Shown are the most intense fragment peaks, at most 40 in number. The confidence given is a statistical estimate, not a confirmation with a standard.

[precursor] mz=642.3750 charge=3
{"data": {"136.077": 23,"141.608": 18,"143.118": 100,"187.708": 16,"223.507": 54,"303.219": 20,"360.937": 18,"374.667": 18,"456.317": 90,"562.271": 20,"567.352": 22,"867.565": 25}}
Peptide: AVGGTPLAEVYGLLQPVLK, probability 60%
Neutral mass: 1924.103 Da
What each peak is: 143.118 a2, 456.317 y4, 867.565 y8, 136.077 imm(Y), 567.352 y5-NH3

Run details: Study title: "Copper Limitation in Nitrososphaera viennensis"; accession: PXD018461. Sample: Nitrososphaera viennensis EN76. Conditions of this sample: strain: EN76; material: cells; treatment: copper limitation (TETA chelator); time: 13 days; extract: TRIzol protein extract. The protease here was trypsin. Instrument = Q Exactive Plus. Charge deconvolution was applied to those fragments whose charge was readable.